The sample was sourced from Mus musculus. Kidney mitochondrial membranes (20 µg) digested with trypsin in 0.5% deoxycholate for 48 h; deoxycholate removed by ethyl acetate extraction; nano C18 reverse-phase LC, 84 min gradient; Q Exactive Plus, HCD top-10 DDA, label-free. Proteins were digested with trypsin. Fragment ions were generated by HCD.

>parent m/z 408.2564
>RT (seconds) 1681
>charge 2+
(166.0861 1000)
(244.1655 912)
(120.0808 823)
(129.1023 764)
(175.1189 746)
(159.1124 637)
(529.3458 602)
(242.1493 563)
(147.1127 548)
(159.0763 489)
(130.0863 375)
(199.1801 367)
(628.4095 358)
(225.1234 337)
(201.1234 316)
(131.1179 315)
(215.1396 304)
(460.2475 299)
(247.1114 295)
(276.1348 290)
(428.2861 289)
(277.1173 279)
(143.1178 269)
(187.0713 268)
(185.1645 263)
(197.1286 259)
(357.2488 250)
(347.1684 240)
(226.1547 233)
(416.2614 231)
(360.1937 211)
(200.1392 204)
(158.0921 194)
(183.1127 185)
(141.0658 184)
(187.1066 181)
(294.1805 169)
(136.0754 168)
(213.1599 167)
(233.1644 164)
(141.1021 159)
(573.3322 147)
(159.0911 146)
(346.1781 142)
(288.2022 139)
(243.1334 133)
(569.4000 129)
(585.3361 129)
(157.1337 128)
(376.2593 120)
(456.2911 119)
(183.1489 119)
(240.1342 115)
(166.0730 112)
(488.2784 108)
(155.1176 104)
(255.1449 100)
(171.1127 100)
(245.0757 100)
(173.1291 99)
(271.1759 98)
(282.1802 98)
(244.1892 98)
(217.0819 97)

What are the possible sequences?
VM(+15.99)VILPK
Confidence: confident, 98%

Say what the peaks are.
| m/z | ion |
|---|---|
| 129.1023 | y1-H2O |
| 130.0863 | y1-NH3 |
| 147.1127 | y1 |
| 183.1127 | b2-CH4SO |
| 226.1547 | y2-H2O |
| 244.1655 | y2 |
| 247.1114 | b2 |
| 282.1802 | b3-CH4SO |
| 346.1781 | b3 |
| 357.2488 | y3 |
| 376.2593 | parent-CH4SO 2+ |
| 569.4000 | y5 |

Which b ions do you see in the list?
b2 and b3.

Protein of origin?
Acyl-coenzyme A synthetase ACSM3, mitochondrial (Acsm3, Q3UNX5), residues 117 to 123.

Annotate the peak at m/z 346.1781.
The peak at m/z 346.1781 is b3: the first 3 residues (VMV), charge 1+.

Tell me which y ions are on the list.
y1, y2, y3 and y5.